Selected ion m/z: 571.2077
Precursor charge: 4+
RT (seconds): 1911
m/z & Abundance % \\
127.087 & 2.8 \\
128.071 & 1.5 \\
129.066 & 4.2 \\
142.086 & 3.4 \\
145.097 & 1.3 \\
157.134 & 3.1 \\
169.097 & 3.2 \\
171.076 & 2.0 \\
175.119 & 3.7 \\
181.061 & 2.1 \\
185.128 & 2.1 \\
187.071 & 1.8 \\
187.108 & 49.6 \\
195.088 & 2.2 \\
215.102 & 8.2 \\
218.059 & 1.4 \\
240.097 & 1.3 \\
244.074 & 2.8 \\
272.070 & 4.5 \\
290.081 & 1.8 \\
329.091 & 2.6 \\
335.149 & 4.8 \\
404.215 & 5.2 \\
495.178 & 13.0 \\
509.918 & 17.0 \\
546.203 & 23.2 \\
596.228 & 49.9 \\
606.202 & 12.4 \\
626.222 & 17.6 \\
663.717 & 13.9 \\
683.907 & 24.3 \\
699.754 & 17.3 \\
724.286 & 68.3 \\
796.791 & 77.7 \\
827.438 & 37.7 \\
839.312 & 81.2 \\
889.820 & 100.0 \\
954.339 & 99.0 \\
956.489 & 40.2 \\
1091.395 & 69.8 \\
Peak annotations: {"y1 +R": 175.12, "y2 +C[+57.0215]": 335.15, "y3 +C[+57.0215]": 495.18, "y4 +T": 596.23, "y5 +Q": 724.29, "y6 +N[+0.9840]": 839.31, "y7 +D": 954.34, "y8 +H": 1091.40, "y8++": 546.20, "y9++ +C[+57.0215]": 626.22, "y10++ +F": 699.75, "y12++ +GH": 796.79, "y14++ +GE": 889.82, "b2 +DV": 215.10, "a2": 187.11, "int. GE": 187.07, "int. GH": 195.09, "int. C[+57.0215]G": 218.06, "int. EC[+57.0215]-H2O": 272.07, "int. EC[+57.0215]": 290.08}
Sequences that fit:
1) DVEC[+57.0215]GEGHFC[+57.0215]HDN[+0.9840]QTC[+57.0215]C[+57.0215]R | 0.90
2) DVEC[+57.0215]GEGHFC[+57.0215]HDNQ[+0.9840]TC[+57.0215]C[+57.0215]R | 0.10
These differ only in where the modification sits.
Chemical formula: C87H128N30O35S4
Bond coverage: 13 of 17
Protein match: Progranulin (GRN, P28799)
Protein positions: 518-535

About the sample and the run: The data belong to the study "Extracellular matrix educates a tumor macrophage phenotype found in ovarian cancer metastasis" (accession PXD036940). The sample was sourced from Homo sapiens. The sample: clinical group: ovarian cancer metastasis; extract: ECM enrichment, urea solubilization, trypsin digest. Protease: trypsin. Instrument for these spectra: Q Exactive.